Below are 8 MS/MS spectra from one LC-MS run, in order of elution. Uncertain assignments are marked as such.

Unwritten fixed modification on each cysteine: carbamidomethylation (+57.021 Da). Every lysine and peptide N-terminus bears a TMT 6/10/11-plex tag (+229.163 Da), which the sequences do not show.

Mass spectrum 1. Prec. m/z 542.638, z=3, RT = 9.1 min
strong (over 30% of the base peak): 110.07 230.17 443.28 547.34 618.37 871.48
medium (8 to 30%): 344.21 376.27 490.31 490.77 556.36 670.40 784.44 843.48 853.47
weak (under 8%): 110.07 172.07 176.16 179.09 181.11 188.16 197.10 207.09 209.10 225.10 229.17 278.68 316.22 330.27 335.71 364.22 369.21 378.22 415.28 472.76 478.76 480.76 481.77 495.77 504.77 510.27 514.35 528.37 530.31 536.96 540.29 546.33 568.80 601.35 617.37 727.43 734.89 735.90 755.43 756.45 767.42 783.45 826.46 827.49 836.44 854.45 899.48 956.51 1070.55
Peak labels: 376.27 y1 +K | 670.40 y3 +FF | 335.71 y3++ | 899.48 y5 +ND | 344.21 b2 +GG | 727.43 b6 | 956.51 b8 +ND | 767.42 y4-H2O | 316.22 a2 | 536.96 prec-NH3+++ | 230.17 tag ion
Sequence: GGGVNINDFFK (80%)

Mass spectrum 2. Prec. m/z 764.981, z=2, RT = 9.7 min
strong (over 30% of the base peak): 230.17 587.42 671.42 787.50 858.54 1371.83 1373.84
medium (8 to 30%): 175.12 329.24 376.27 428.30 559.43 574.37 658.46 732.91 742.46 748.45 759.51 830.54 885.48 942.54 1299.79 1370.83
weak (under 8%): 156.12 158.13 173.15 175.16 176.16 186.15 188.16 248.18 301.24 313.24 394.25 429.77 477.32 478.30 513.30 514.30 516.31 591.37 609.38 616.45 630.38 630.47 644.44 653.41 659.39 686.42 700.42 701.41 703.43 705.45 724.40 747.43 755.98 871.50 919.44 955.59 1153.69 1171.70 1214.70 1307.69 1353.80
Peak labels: 376.27 y1 +K | 477.32 y2 +T | 574.37 y3 +P | 671.42 y4 +P | 742.46 y5 +A | 871.50 y6 +E | 942.54 y7 +A | 587.42 b1 +K | 658.46 b2 +A | 787.50 b3 +E | 858.54 b4 +A | 429.77 b4++ | 955.59 b5 +P | 478.30 b5++ | 1153.69 b7 +PT | 653.41 y4-H2O | 559.43 a1 | 630.47 a2 | 759.51 a3 | 830.54 a4 | 755.98 prec-H2O++ | 230.17 tag ion
Sequence: KAEAPPTK (99%)
Share of listed intensity explained: 60%

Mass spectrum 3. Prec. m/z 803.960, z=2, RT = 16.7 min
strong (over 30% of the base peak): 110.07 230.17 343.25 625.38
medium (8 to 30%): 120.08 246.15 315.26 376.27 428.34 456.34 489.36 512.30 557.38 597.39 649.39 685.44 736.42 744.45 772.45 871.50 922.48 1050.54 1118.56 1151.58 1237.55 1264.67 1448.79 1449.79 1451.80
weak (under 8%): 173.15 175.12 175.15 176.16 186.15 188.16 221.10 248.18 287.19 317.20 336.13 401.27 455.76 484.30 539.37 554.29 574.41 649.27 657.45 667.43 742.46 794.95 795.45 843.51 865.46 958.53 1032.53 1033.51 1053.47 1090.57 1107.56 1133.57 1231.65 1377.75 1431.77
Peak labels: 376.27 y1 +K | 489.36 y2 +L | 649.39 y3 +C | 736.42 y4 +S | 865.46 y5 +E | 922.48 y6 +G | 1050.54 y7 +Q | 1151.58 y8 +T | 1264.67 y9 +I | 343.25 b1 +L | 456.34 b2 +I | 557.38 b3 +T | 685.44 b4 +Q | 742.46 b5 +G | 871.50 b6 +E | 958.53 b7 +S | 1118.56 b8 +C | 1231.65 b9 +L | 1032.53 y7-H2O | 1033.51 y7-NH3 | 1133.57 y8-H2O | 539.37 b3-H2O | 667.43 b4-H2O | 315.26 a1 | 428.34 a2 | 657.45 a4 | 843.51 a6 | 1090.57 a8 | 794.95 prec-H2O++ | 795.45 prec-NH3++ | 230.17 tag ion
Sequence: LITQGESCLK (99%)
Share of listed intensity explained: 58%

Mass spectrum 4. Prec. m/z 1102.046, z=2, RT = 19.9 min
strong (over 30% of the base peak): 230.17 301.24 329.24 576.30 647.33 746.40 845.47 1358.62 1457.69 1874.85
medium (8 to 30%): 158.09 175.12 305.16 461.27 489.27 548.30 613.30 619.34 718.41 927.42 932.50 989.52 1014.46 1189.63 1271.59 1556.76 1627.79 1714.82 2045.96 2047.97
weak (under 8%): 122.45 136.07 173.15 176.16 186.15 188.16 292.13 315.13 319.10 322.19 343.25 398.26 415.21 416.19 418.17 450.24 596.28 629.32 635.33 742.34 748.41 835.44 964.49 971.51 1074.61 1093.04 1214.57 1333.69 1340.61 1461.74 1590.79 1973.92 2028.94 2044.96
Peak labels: 175.12 y1 +R | 322.19 y2 +F | 450.24 y3 +Q | 613.30 y4 +Y | 742.34 y5 +E | 927.42 y7 +GQ | 1014.46 y8 +S | 1214.57 y10 +LS | 1271.59 y11 +G | 1358.62 y12 +S | 1457.69 y13 +V | 1556.76 y14 +V | 1627.79 y15 +A | 1714.82 y16 +S | 1874.85 y17 +C | 329.24 b1 +V | 489.27 b2 +C | 576.30 b3 +S | 647.33 b4 +A | 746.40 b5 +V | 845.47 b6 +V | 932.50 b7 +S | 989.52 b8 +G | 1189.63 b10 +LS | 1333.69 b12 +SG | 1461.74 b13 +Q | 1590.79 b14 +E | 158.09 y1-NH3 | 305.16 y2-NH3 | 596.28 y4-NH3 | 1340.61 y12-H2O | 629.32 b4-H2O | 971.51 b8-H2O | 301.24 a1 | 461.27 a2 | 548.30 a3 | 619.34 a4 | 718.41 a5 | 1093.04 prec-H2O++ | 292.13 internal-YQ | 315.13 internal-GQE | 319.10 internal-CSA | 418.17 internal-CSAV | 136.07 immonium Y | 230.17 tag ion
Sequence: VCSAVVSGLSSGQEYQFR (99%)
Share of listed intensity explained: 87%

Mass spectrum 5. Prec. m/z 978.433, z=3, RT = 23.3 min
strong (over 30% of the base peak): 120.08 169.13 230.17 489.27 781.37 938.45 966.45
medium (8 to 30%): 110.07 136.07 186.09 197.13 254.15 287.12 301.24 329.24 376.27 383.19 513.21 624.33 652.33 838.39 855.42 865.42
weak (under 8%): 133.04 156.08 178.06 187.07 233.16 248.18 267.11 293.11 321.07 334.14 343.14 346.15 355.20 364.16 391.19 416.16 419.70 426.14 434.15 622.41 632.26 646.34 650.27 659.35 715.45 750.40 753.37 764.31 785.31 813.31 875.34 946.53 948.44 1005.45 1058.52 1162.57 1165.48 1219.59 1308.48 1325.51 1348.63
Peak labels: 287.12 y2 +HM | 416.16 y3 +E | 513.21 y4 +P | 650.27 y5 +H | 764.31 y6 +N | 1005.45 y8 +LQ | 1165.48 y9 +C | 1325.51 y10 +C | 329.24 b1 +V | 489.27 b2 +C | 652.33 b3 +Y | 781.37 b4 +E | 838.39 b5 +G | 966.45 b6 +Q | 1162.57 b8 +PV | 1219.59 b9 +G | 1348.63 b10 +E | 632.26 y5-H2O | 875.34 y7-NH3 | 1308.48 y10-NH3 | 948.44 b6-H2O | 301.24 a1 | 624.33 a3 | 753.37 a4 | 938.45 a6 | 169.13 internal-PV-CO | 186.09 internal-GQ | 187.07 internal-EG | 197.13 internal-PV | 254.15 internal-PVG | 267.11 internal-EH | 293.11 internal-YE | 321.07 internal-CC | 334.14 internal-GEF | 346.15 internal-HPE-H2O | 364.16 internal-HPE | 383.19 internal-PVGE | 434.15 internal-ICC | 110.07 immonium H | 120.08 immonium F | 133.04 immonium C(cam) | 136.07 immonium Y | 230.17 tag ion
Sequence: VCYEGQPVGEFICCLQNHPEHM (99%)
Share of listed intensity explained: 83%

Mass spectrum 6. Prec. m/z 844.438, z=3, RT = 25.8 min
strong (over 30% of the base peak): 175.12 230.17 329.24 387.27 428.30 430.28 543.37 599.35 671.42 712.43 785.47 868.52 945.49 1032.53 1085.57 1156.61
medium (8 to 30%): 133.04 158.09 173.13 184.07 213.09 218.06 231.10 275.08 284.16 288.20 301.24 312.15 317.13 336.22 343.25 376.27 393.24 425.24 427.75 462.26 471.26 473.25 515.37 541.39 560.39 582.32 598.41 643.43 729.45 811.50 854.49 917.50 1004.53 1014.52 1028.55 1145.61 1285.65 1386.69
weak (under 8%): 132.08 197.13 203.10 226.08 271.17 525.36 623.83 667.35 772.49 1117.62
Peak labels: 175.12 y1 +R | 288.20 y2 +L | 387.27 y3 +V | 599.35 y5 +PD | 712.43 y6 +L | 811.50 y7 +V | 868.52 y8 +G | 1028.55 y9 +C | 1085.57 y10 +G | 1156.61 y11 +A | 1285.65 y12 +E | 1386.69 y13 +T | 343.25 b1 +L | 430.28 b2 +S | 543.37 b3 +L | 671.42 b4 +Q | 785.47 b5 +N | 945.49 b6 +C | 1032.53 b7 +S | 1145.61 b8 +L | 158.09 y1-NH3 | 271.17 y2-NH3 | 582.32 y5-NH3 | 525.36 b3-H2O | 1014.52 b7-H2O | 515.37 a3 | 643.43 a4 | 917.50 a6 | 1004.53 a7 | 1117.62 a8 | 203.10 internal-TE-CO | 213.09 internal-PD | 218.06 internal-GC | 231.10 internal-TE | 275.08 internal-NC | 312.15 internal-PDV | 317.13 internal-CGV | 425.24 internal-VLPD | 133.04 immonium C(cam) | 230.17 tag ion
Sequence: LSLQNCSLTEAGCGVLPDVLR (99%)
Share of listed intensity explained: 76%

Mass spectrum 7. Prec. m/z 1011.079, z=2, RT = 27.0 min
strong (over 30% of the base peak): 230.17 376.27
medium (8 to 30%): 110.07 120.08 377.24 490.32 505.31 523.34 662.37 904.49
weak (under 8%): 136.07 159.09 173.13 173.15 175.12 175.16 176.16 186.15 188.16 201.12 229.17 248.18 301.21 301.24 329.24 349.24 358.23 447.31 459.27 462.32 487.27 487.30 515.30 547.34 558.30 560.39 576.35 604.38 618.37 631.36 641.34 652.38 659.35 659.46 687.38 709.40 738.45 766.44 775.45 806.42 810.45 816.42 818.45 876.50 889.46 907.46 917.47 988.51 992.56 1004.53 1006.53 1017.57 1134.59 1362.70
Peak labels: 376.27 y1 +K | 447.31 y2 +A | 560.39 y3 +L | 659.46 y4 +V | 301.21 b1 +A | 358.23 b2 +G | 487.27 b3 +E | 558.30 b4 +A | 659.35 b5 +T | 806.42 b6 +F | 907.46 b7 +T | 1006.53 b8 +V | 1134.59 b9 +Q | 1362.70 b11 +LD | 641.34 b5-H2O | 889.46 b7-H2O | 459.27 a3 | 631.36 a5 | 120.08 immonium F | 230.17 tag ion
Sequence: AGEATFTVQLDVLAK (99%)
Share of listed intensity explained: 49%
Looks chimeric with: FLGDIEIWNQAEK/2 at m/z 1011.05, with 490.32 b2 | 505.31 y2 | 547.34 b3 | 576.35 y3 | 662.37 b4 | 775.45 b5 | 818.45 y5 | 904.49 b6 | 1004.53 y6 | 1017.57 b7

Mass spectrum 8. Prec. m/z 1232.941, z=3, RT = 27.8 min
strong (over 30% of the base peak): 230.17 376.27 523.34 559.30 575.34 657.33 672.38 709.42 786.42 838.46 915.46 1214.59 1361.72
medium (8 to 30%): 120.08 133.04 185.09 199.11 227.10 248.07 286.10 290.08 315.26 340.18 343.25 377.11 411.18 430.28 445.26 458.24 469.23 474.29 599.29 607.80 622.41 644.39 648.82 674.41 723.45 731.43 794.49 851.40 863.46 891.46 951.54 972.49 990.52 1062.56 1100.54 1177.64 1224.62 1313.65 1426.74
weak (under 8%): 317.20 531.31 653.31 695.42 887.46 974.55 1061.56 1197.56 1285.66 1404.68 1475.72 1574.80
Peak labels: 376.27 y1 +K | 523.34 y2 +F | 709.42 y3 +W | 838.46 y4 +E | 951.54 y5 +I | 1177.64 y7 +PE | 1361.72 y9 +PS | 317.20 b1 +S | 445.26 b2 +Q | 559.30 b3 +N | 672.38 b4 +I | 786.42 b5 +N | 915.46 b6 +E | 972.49 b7 +G | 1100.54 b8 +Q | 1214.59 b9 +N | 1313.65 b10 +V | 1426.74 b11 +L | 1062.56 y6-H2O | 1197.56 b9-NH3 | 531.31 a3 | 644.39 a4 | 1285.66 a10 | 185.09 internal-PS | 199.11 internal-EP-CO | 227.10 internal-EP | 248.07 internal-SC | 290.08 internal-CE | 340.18 internal-PEI | 377.11 internal-SCE | 411.18 internal-EPSP | 469.23 internal-PEIE | 653.31 internal-PSPEIE | 120.08 immonium F | 133.04 immonium C(cam) | 230.17 tag ion
Sequence: SQNINEGQNVLFSCEISGEPSPEIEWFK (99%)
Share of listed intensity explained: 70%

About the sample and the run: They suggest casein labelled with tandem mass tags (TMT) and measured in four runs, possibly as a method or standard test. enzyme=trypsin. Ions fragmented via HCD.